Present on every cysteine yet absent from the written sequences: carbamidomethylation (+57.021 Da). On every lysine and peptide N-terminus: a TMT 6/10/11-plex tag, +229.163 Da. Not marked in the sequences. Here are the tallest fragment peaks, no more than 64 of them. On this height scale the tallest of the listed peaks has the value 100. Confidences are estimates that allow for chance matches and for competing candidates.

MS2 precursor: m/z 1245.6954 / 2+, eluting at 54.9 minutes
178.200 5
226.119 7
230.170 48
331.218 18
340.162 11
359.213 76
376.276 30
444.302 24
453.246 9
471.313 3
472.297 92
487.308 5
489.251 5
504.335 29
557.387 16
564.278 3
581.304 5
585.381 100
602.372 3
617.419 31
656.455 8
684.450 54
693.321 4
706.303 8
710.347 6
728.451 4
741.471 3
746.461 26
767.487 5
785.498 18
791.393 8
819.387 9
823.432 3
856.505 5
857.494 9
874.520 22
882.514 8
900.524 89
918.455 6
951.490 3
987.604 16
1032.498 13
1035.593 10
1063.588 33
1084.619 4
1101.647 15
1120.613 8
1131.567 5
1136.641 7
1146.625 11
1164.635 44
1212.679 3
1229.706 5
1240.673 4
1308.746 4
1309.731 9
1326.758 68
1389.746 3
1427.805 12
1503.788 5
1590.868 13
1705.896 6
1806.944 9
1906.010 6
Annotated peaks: int PQ at 226.119; tag ion at 230.170; a1 at 331.218; int PQN at 340.162; b1 at 359.213; y1 at 376.276; a2 at 444.302; int PQNL at 453.246; b2 at 472.297; y2-NH3 at 487.308; y2 at 504.335; a3 at 557.387; int PQNLQ at 581.304; b3 at 585.381; y3 at 617.419; a4 at 656.455; b4 at 684.450; int PQNLQE at 710.347; y4-H2O at 728.451; y4 at 746.461; b5-H2O at 767.487; b5 at 785.498; y5-H2O at 856.505; y5-NH3 at 857.494; y5 at 874.520; b6-H2O at 882.514; b6 at 900.524; y6 at 987.604; a7 at 1035.593; b7 at 1063.588; y7-NH3 at 1084.619; y7 at 1101.647; a8 at 1136.641; b8-H2O at 1146.625; b8 at 1164.635; y8-NH3 at 1212.679; y8 at 1229.706; y9-H2O at 1308.746; y9-NH3 at 1309.731; y9 at 1326.758; b10 at 1389.746; y10 at 1427.805; b11 at 1503.788; y11 at 1590.868; y12 at 1705.896; y13 at 1806.944; y14 at 1906.010
Assignment: EIIVTDYTPQNLQELQK
Est. probability: 0.99
Mods: only the fixed ones
Elemental formula: C106[13C]8H186N24[15N]2O35
Theoretical neutral mass: 2489.3783 Da
Mass error: -0.8 ppm
Cleavages seen: 16 of 16
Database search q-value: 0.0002
Organism: Mus musculus
Precursor neutral mass: 2489.376 Da
Order not shown by the fragments: none

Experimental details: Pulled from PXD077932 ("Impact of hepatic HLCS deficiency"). This one is from Mus musculus. Recorded for this sample: run type: fraction series; material: liver; genotype: Hlcs floxed; time: 24 h fasted; tmt mix: eGFP-injected control and iCre-injected Hlcs liver knockout; fraction: 2. Digest: trypsin. Measured on Orbitrap Fusion Lumos (HCD).